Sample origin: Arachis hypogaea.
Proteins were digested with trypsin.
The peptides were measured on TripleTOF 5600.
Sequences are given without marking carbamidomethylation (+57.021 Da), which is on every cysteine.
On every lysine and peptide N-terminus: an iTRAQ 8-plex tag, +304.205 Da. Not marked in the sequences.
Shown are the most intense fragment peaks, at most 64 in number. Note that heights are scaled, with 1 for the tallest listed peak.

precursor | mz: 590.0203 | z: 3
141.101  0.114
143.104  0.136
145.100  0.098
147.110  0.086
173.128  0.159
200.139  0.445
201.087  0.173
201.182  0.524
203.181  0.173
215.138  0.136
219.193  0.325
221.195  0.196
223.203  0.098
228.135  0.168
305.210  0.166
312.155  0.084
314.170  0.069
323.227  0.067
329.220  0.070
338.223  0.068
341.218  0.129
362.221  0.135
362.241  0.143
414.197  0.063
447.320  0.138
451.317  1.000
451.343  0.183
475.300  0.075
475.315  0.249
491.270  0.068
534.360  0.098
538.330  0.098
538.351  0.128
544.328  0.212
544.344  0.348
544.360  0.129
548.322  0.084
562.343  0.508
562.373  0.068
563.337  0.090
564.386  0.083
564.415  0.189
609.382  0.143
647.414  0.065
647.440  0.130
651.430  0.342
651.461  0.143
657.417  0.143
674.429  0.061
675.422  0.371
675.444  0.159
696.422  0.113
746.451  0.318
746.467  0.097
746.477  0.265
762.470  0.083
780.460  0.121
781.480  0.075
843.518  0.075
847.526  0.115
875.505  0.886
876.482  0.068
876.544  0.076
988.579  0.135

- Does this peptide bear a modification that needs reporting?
  The answer is no.

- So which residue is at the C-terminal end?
  Lysine (K)

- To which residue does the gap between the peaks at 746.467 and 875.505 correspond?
  The distance between the peaks is 129.038, which fits the residue mass of glutamate (E), 129.043.

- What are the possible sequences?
  GLSLAELESLK - 0.99

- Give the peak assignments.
  305.210 [whole tag]; 314.170 [int(LAE)]; 447.320 [a2]; 451.317 [y1]; 475.315 [b2]; 534.360 [a3]; 544.344 [b3-H2O]; 562.343 [b3]; 651.430 [y3]; 657.417 [b4-H2O]; 675.444 [b4]; 746.467 [b5]; 762.470 [y4-H2O]; 780.460 [y4]; 875.505 [b6]; 876.544 [y5-NH3]; 988.579 [b7]

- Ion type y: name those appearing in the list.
  y1, y3 and y4.

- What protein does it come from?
  Tripeptidyl-peptidase 2 (Ahy_A09g042494, A0A445BG52), residues 1272 to 1282; the same sequence is also encoded elsewhere (other genes: 2).

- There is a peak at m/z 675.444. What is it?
  Identity of m/z 675.444: b4 - the first 4 residues (GLSL), charge 1+.